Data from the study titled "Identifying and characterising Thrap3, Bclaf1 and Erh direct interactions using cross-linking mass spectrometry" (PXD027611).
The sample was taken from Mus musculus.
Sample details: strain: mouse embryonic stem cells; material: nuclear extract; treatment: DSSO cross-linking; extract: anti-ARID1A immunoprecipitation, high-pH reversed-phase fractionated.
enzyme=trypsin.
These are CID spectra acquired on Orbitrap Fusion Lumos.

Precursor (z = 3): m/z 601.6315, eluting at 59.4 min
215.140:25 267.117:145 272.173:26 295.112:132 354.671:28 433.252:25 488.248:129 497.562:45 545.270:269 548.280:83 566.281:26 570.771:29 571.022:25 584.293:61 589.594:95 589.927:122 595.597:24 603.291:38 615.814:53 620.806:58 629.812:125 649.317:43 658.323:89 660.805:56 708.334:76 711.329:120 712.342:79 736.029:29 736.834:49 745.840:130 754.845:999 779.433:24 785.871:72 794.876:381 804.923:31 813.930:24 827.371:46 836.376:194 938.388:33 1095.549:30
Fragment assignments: 794.876 -> y13++, 545.270 -> y5, 488.248 -> y4, 629.812 -> b10++, 658.323 -> b11++, 548.280 -> b9++, 708.334 -> y6, 785.871 -> y13-H2O++, 620.806 -> b10-H2O++, 649.317 -> b11-H2O++, 938.388 -> y8, 1095.549 -> b9, 354.671 -> y6++, 215.140 -> b2, 433.252 -> b7++
Assignment: TLPHFIK(+27.99)DDYGPESR
Confidence: 25%
Measured neutral mass: 1801.873 Da